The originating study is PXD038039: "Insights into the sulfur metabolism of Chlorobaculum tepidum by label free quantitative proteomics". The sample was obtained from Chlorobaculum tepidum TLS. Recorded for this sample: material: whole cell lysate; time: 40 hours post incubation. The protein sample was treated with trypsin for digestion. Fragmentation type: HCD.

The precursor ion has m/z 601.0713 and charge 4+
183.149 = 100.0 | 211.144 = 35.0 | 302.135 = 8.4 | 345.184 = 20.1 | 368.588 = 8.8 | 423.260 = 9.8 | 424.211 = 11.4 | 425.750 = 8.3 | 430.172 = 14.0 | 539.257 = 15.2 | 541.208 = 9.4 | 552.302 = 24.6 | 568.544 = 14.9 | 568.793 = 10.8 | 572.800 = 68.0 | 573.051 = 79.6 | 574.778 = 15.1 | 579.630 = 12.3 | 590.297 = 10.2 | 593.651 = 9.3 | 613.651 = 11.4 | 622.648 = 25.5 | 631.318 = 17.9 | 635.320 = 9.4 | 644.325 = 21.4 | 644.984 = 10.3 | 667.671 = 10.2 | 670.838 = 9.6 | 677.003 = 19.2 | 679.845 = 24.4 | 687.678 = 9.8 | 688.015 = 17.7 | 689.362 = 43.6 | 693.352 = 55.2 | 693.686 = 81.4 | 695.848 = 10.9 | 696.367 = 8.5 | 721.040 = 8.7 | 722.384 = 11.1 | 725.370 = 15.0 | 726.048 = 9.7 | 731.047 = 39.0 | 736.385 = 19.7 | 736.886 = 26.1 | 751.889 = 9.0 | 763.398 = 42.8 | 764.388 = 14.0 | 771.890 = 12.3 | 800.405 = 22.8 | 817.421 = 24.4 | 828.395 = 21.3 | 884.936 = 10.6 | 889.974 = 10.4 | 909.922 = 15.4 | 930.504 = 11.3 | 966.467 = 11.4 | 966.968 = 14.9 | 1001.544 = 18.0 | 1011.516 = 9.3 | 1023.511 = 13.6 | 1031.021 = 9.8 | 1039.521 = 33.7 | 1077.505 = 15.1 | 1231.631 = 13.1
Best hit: IPIGNEHRGPVTEALQHEYLK - high
Modifications: none | Error: +0.5 ppm | Bond coverage: 10 of 20 | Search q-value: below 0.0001 | Protein: Branched-chain-amino-acid aminotransferase (ilvE, Q8KC21) | Protein positions: 268-288 | Organism: Chlorobaculum tepidum | Residues the ladder does not order: G4-V11, T12-E13, Y19-K21
Fragment matches: 183.149 is a2, 693.686 is y18^3+i, 573.051 is y20^4+i, 572.800 is y20^4, 693.352 is y18^3, 689.362 is y5, 763.398 is y20^3, 731.047 is y19^3, 211.144 is b2, 1039.521 is y18^2, 736.886 is b14^2+i, 552.302 is y4, 817.421 is y6, 345.184 is y5^2, 736.385 is b14^2, 1001.544 is y8, 430.172 is int. HEY, 1231.631 is y10, 930.504 is y7, 423.260 is y3, 302.135 is int. TEA